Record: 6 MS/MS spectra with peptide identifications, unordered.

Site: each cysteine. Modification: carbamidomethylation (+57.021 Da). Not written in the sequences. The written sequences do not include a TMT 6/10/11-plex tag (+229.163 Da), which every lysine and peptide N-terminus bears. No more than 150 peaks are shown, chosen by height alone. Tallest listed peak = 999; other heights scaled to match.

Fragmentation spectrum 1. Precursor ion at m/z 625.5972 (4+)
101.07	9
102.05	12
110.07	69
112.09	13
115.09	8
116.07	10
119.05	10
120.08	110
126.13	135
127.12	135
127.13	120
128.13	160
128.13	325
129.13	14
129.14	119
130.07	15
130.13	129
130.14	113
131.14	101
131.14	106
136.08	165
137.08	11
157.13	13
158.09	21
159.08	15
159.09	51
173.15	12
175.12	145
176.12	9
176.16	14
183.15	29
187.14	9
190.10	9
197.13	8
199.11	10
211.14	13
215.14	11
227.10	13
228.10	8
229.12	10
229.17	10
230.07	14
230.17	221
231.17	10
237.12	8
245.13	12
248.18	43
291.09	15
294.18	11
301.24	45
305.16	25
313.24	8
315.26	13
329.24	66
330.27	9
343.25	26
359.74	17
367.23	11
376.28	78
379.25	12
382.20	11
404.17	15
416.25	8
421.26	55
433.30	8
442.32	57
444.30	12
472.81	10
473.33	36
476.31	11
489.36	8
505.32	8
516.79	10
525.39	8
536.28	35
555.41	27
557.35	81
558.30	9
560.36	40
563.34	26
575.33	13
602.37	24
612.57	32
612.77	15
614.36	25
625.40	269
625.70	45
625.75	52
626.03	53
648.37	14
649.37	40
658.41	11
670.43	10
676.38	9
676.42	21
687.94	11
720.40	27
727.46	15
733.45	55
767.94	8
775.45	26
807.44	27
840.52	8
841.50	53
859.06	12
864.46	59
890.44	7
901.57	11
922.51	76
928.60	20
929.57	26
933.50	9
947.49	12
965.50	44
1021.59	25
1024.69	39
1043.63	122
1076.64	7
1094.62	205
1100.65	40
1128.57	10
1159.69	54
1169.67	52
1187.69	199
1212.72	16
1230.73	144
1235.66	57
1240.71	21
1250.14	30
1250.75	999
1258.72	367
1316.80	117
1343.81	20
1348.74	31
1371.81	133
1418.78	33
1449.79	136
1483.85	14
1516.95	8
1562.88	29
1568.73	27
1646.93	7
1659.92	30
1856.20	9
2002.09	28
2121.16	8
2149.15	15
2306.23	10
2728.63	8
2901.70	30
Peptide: MKPLDGSALYTGSALDFVR
Match confidence: 99%
Modified residues: only the fixed ones
Theoretical neutral mass: 2498.3609 Da
Precursor mass error: -0.5 ppm
Intensity explained: 48%
Species: Homo sapiens
Interpreted peaks: b8 at 1258.72 | reporter at 128.13 | intact tag at 230.17 | b7 at 1187.69 | Y immonium at 136.08 | reporter at 128.13 | y1 at 175.12 | a8 at 1230.73 | reporter at 126.13 | reporter at 127.12 | b9 at 1371.81 | reporter at 130.13 | b5 at 1043.63 | reporter at 127.13 | reporter at 129.14 | reporter at 130.14 | F immonium at 120.08 | reporter at 131.14 | reporter at 131.14 | y8 at 864.46 | y3 at 421.26 | a7 at 1159.69 | b7-18 at 1169.67 | y9 at 965.50 | y5 at 649.37 | b6 at 1100.65 | y4 at 536.28 | y6 at 720.40 | y7 at 807.44 | b8-18 at 1240.71 | y1-17 at 158.09 | a9 at 1343.81 | b4 at 928.60 | b2(2+) at 359.74 | reporter at 129.13 | R-17 immonium at 112.09 | y9-18 at 947.49 | Y immonium M+1 at 137.08 | y10 at 1128.57 | intact tag M+1 at 231.17 | y1 M+1 at 176.12 | b10(2+) at 767.94 | y18-18 at 2121.16

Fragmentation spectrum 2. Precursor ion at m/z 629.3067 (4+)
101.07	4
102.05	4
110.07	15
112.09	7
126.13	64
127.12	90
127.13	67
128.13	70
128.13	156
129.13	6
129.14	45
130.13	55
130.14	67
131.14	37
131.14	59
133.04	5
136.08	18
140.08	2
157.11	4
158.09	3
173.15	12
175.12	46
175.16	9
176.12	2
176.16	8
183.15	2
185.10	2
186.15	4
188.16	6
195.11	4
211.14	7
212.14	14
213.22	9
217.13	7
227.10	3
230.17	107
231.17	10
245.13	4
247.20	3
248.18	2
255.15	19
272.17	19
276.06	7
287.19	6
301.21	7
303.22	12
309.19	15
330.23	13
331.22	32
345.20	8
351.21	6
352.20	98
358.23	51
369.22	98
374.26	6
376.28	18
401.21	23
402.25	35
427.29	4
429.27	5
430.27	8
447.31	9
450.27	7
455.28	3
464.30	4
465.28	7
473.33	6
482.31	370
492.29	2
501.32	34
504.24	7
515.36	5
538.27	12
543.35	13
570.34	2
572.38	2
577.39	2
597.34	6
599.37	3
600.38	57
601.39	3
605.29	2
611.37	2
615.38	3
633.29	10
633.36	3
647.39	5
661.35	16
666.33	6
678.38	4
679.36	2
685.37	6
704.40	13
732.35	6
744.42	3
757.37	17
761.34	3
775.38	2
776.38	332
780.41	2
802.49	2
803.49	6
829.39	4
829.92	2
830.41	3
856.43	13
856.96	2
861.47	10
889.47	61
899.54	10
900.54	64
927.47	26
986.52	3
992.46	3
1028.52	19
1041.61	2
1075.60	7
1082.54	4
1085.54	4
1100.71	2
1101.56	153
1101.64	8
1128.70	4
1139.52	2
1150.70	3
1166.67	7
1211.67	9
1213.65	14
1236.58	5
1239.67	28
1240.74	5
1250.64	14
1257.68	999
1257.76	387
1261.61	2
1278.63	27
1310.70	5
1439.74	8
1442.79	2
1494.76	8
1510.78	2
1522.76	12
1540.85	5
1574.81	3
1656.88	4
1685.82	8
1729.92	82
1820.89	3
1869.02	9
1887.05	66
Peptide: NCEQCKPFYYQHPER
Match confidence: 85%
Could also be: NCEQCKPFYYQHEPR [5%]
Two adjacent residues could be the other way round.
Modified residues: only the fixed ones
Theoretical neutral mass: 2513.1986 Da
Precursor mass error: -0.4 ppm
Intensity explained: 23%
Species: Homo sapiens
Interpreted peaks (best match): reporter at 128.13 | intact tag at 230.17 | reporter at 127.12 | reporter at 128.13 | reporter at 130.14 | reporter at 127.13 | reporter at 126.13 | reporter at 131.14 | reporter at 130.13 | y1 at 175.12 | reporter at 129.14 | reporter at 131.14 | b6 at 1278.63 | y3 at 401.21 | Y immonium at 136.08 | H immonium at 110.07 | a6 at 1250.64 | b8 at 1522.76 | y4 at 538.27 | b3 at 633.29 | intact tag M+1 at 231.17 | b9 at 1685.82 | a8 at 1494.76 | R-17 immonium at 112.09 | b2 at 504.24 | reporter at 129.13 | y5 at 666.33 | y9 at 1236.58 | C(cam) immonium at 133.04 | y1-18 at 157.11 | Q immonium at 101.07 | E immonium at 102.05 | y6 at 829.39 | y7 at 992.46 | y1-17 at 158.09 | b4 at 761.34 | b6-17 at 1261.61 | y1 M+1 at 176.12 | a3 at 605.29 | y8 at 1139.52

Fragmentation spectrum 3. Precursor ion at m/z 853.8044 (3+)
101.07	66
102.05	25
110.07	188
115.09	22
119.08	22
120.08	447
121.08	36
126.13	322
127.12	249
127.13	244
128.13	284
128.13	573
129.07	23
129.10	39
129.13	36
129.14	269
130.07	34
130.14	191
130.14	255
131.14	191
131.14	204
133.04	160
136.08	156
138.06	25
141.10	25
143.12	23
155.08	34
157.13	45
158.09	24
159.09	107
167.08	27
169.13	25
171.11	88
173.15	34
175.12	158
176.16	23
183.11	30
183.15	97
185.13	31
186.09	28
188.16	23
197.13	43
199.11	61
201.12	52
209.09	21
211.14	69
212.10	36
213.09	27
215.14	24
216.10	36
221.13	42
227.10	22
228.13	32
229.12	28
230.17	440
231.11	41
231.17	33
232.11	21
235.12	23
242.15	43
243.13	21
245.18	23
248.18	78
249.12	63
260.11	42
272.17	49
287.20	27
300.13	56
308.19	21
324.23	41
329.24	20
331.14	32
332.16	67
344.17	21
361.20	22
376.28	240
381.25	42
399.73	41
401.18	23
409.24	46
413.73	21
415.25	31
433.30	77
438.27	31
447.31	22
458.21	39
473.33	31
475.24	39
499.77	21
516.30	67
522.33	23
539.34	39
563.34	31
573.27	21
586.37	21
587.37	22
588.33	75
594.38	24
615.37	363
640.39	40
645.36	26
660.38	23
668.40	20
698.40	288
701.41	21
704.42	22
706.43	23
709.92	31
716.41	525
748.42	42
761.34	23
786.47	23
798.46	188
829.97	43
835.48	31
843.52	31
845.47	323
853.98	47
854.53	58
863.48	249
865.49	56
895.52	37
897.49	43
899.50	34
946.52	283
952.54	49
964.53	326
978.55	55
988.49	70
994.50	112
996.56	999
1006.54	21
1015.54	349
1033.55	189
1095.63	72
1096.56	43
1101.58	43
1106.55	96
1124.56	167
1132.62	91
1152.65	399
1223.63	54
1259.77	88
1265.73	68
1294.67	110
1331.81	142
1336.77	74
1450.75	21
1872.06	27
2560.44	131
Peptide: GQTVTFTCVAIGVPTPIINWR
Match confidence: 99%
Modified residues: only the fixed ones
Theoretical neutral mass: 2558.3882 Da
Precursor mass error: +1.2 ppm
Intensity explained: 73%
Species: Homo sapiens
Interpreted peaks: y8 at 996.56 | reporter at 128.13 | b5 at 716.41 | F immonium at 120.08 | intact tag at 230.17 | y10 at 1152.65 | b4 at 615.37 | b7 at 964.53 | b6-18 at 845.47 | reporter at 126.13 | b5-18 at 698.40 | reporter at 128.13 | b7-18 at 946.52 | reporter at 129.14 | reporter at 130.14 | reporter at 127.12 | b6 at 863.48 | reporter at 127.13 | reporter at 131.14 | reporter at 130.14 | reporter at 131.14 | y6 at 798.46 | b8 at 1124.56 | C(cam) immonium at 133.04 | y1 at 175.12 | b10 at 1294.67 | W immonium at 159.09 | internal PI-28 at 183.15 | b8-18 at 1106.55 | internal VA at 171.11 | y4 at 588.33 | y12 at 1336.77 | y9 at 1095.63 | internal PI at 211.14 | y11 at 1265.73 | b3 at 516.30 | Q immonium at 101.07 | internal TF at 249.12 | internal PT at 199.11 | y8-18 at 978.55 | b9 at 1223.63 | internal TV at 201.12 | internal PTPI at 409.24 | internal AI-28 at 157.13 | internal VP at 197.13 | internal AIG at 242.15 | a8 at 1096.56 | internal TF-28 at 221.13 | internal CV at 260.11 | internal TF-18 at 231.11 | internal PII at 324.23 | y6(2+) at 399.73 | y3-17 at 458.21 | y3 at 475.24 | F immonium M+1 at 121.08 | reporter at 129.13 | y7 at 899.50 | intact tag M+1 at 231.17 | internal IN at 228.13 | internal CVA at 331.14 | y13-17(2+) at 709.92 | internal PIIN at 438.27 | a6 at 835.48 | b2 at 415.25 | internal AI at 185.13 | internal TV-18 at 183.11 | internal VP-28 at 169.13 | y1-17 at 158.09 | y12-17(2+) at 660.38 | internal PTPII at 522.33 | internal VA-28 at 143.12 | a4 at 587.37 | y2 at 361.20 | y5 at 701.41 | y2-17 at 344.17 | internal CV-28 at 232.11

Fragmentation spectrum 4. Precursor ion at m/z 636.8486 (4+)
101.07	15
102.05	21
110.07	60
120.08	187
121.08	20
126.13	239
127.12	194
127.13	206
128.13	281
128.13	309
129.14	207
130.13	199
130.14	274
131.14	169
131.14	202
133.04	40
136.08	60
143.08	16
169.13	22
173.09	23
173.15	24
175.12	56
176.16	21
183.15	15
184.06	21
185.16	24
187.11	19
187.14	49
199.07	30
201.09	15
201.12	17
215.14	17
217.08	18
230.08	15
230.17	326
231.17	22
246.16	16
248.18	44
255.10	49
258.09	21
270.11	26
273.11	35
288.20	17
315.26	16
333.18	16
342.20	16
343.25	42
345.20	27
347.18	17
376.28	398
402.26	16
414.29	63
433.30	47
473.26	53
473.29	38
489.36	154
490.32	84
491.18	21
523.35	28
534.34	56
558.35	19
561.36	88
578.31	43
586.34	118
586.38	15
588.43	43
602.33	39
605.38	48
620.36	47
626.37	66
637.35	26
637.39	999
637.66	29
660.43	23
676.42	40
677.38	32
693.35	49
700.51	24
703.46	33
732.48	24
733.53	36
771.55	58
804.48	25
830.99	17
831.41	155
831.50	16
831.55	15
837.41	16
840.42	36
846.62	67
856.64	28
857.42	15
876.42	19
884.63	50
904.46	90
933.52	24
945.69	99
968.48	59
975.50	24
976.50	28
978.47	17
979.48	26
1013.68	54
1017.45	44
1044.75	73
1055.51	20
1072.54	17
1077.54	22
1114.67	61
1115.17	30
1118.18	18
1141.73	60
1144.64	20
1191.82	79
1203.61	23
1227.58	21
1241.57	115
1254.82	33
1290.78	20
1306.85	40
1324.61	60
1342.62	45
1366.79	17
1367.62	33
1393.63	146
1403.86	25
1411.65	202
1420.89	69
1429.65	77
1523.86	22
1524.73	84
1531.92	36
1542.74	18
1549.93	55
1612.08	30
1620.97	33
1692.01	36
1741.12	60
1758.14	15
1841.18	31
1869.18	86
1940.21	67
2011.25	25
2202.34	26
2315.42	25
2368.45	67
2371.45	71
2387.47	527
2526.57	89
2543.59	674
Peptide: DNPHFQSGETSIVISDVLK
Match confidence: 99%
Modified residues: only the fixed ones
Theoretical neutral mass: 2543.3637 Da
Precursor mass error: +0.6 ppm
Intensity explained: 40%
Species: Homo sapiens
Interpreted peaks: y1 at 376.28 | intact tag at 230.17 | reporter at 128.13 | reporter at 128.13 | reporter at 130.14 | reporter at 126.13 | reporter at 129.14 | reporter at 127.13 | reporter at 131.14 | b11-18 at 1411.65 | reporter at 130.13 | reporter at 127.12 | F immonium at 120.08 | reporter at 131.14 | y2 at 489.36 | b9 at 1241.57 | b12-18 at 1524.73 | b11 at 1429.65 | H immonium at 110.07 | b10-18 at 1324.61 | b6 at 968.48 | b4 at 693.35 | b10 at 1342.62 | y3 at 588.43 | b5 at 840.42 | y4 at 703.46 | b1 at 345.20 | intact tag M+1 at 231.17 | E immonium at 102.05 | b7 at 1055.51 | F immonium M+1 at 121.08 | b12 at 1542.74 | b4(2+) at 347.18 | Q immonium at 101.07

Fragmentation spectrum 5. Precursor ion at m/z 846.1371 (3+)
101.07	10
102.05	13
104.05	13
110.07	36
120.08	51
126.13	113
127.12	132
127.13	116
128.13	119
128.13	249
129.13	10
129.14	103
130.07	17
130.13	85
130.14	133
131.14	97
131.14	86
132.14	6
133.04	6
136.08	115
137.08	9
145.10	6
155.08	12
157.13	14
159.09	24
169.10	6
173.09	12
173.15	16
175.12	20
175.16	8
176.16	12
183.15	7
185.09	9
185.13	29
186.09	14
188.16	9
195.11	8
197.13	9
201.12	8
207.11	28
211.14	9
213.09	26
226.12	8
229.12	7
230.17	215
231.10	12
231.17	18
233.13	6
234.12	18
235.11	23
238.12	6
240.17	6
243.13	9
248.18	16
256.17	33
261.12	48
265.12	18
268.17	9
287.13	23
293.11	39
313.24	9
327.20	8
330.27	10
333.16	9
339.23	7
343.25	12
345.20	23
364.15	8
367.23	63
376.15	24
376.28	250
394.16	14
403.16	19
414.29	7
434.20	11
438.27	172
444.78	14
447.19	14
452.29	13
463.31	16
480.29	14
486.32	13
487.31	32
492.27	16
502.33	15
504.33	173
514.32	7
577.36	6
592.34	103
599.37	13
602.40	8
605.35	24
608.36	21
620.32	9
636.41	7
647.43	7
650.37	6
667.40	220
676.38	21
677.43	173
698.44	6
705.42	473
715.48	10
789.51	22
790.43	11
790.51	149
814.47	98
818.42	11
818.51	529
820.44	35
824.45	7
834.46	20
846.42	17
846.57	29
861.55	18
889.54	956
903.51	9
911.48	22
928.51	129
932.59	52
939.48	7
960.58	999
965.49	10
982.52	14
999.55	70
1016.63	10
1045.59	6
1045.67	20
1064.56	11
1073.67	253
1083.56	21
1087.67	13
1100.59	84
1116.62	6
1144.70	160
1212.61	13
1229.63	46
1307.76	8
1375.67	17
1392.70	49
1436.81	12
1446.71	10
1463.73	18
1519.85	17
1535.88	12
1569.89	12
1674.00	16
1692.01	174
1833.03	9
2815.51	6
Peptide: HAPGLIAALAYETANFYQK
Match confidence: 99%
Modified residues: only the fixed ones
Theoretical neutral mass: 2535.3891 Da
Precursor mass error: +0.1 ppm
Intensity explained: 88%
Species: Homo sapiens
Interpreted peaks: b8 at 960.58 | b7 at 889.54 | b6 at 818.51 | b5 at 705.42 | b9 at 1073.67 | y1 at 376.28 | reporter at 128.13 | y3 at 667.40 | intact tag at 230.17 | y2 at 504.33 | a5 at 677.43 | b2 at 438.27 | b10 at 1144.70 | a6 at 790.51 | reporter at 130.14 | reporter at 127.12 | y5 at 928.51 | reporter at 128.13 | reporter at 127.13 | Y immonium at 136.08 | reporter at 126.13 | reporter at 129.14 | b4 at 592.34 | y4 at 814.47 | reporter at 131.14 | reporter at 131.14 | reporter at 130.13 | y7 at 1100.59 | y6 at 999.55 | b1 at 367.23 | a8 at 932.59 | F immonium at 120.08 | y9 at 1392.70 | y8 at 1229.63 | internal YE at 293.11 | H immonium at 110.07 | internal IAA at 256.17 | y2-17 at 487.31 | internal IA at 185.13 | internal AY-28 at 207.11 | internal ET-18 at 213.09 | internal YET-18 at 376.15 | internal TAN at 287.13 | internal AY at 235.11 | y5-17 at 911.48 | y7-17 at 1083.56 | a9 at 1045.67 | intact tag M+1 at 231.17 | a7 at 861.55 | internal YE-28 at 265.12 | y10 at 1463.73 | b13-18 at 1519.85 | y9-17 at 1375.67 | internal IA-28 at 157.13 | internal AN at 186.09 | internal YET at 394.16 | y6-17 at 982.52 | E immonium at 102.05 | y2-18 at 486.32 | internal PGLIA at 452.29 | y8-17 at 1212.61 | internal TA at 173.09 | internal PG at 155.08 | b12 at 1436.81 | internal ET at 231.10 | internal TANF at 434.20 | reporter at 129.13 | Q immonium at 101.07 | y10-17 at 1446.71 | b3(2+) at 268.17 | Y immonium M+1 at 137.08 | internal ANF at 333.16 | internal AALA at 327.20 | internal AYE at 364.15 | b11 at 1307.76 | internal APG at 226.12 | a1 at 339.23 | internal AP at 169.10 | internal TA-28 at 145.10 | y3-17 at 650.37 | reporter M+1 at 132.14

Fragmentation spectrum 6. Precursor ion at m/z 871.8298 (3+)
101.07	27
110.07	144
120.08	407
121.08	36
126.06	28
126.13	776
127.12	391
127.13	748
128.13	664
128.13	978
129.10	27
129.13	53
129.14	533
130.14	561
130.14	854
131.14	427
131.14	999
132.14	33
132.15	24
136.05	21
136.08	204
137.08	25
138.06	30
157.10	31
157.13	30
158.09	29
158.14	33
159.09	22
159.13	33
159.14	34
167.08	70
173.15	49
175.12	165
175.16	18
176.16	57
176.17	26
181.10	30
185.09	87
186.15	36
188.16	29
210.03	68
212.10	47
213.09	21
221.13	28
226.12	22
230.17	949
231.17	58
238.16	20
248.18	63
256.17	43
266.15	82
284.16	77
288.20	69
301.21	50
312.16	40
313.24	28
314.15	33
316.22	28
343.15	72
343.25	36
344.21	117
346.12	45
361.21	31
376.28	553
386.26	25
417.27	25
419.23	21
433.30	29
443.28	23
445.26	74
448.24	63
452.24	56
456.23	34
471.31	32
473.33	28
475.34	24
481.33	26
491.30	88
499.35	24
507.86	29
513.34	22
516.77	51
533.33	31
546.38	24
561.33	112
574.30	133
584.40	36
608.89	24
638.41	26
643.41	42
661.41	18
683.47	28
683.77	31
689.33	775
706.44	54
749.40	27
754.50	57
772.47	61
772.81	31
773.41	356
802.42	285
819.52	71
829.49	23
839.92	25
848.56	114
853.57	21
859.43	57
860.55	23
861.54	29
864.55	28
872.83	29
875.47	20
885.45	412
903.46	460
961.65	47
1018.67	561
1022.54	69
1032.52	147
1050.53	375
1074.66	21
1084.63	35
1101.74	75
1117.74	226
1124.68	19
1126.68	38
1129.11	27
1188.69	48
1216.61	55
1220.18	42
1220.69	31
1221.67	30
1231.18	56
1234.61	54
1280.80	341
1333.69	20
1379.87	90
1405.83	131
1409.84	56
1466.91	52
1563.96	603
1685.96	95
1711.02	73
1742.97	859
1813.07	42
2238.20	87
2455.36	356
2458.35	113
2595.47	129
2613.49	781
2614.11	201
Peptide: NTEDITFPSVYVGLKDK
Match confidence: 99%
Modified residues: only the fixed ones
Theoretical neutral mass: 2612.4670 Da
Precursor mass error: +0.2 ppm
Intensity explained: 74%
Species: Homo sapiens
Interpreted peaks: reporter at 131.14 | reporter at 128.13 | intact tag at 230.17 | reporter at 130.14 | precursor at 2613.49 | reporter at 126.13 | b4 at 689.33 | reporter at 127.13 | reporter at 128.13 | y10 at 1563.96 | reporter at 130.14 | y5 at 1018.67 | y1 at 376.28 | reporter at 129.14 | b6 at 903.46 | reporter at 131.14 | b6-18 at 885.45 | F immonium at 120.08 | reporter at 127.12 | b7 at 1050.53 | y7 at 1280.80 | b5 at 802.42 | y6 at 1117.74 | Y immonium at 136.08 | b7-18 at 1032.52 | b3 at 574.30 | b1 at 344.21 | y3 at 848.56 | y8 at 1379.87 | y2 at 491.30 | b16 at 2238.20 | internal PS at 185.09 | internal PSV-18 at 266.15 | internal PSV at 284.16 | b2 at 445.26 | y11 at 1711.02 | internal PS-18 at 167.08 | a7 at 1022.54 | intact tag M+1 at 231.17 | b9-18 at 1216.61 | b9 at 1234.61 | reporter at 129.13 | y9 at 1466.91 | y4 at 961.65 | internal TED at 346.12 | F immonium M+1 at 121.08 | reporter M+1 at 132.14 | internal VG at 157.10 | a1 at 316.22 | internal VG-28 at 129.10 | y4(2+) at 481.33 | Y immonium M+1 at 137.08 | a2 at 417.27 | reporter M+1 at 132.15 | internal VYVG at 419.23 | a6 at 875.47 | b10 at 1333.69

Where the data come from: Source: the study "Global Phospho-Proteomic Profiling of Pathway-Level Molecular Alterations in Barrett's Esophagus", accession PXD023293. The sample under study is from Homo sapiens. Digestion: trypsin. Data were collected on Q Exactive HF-X. The peak lists were processed by MaxQuant, which moves fragments of known charge to their 1+ m/z.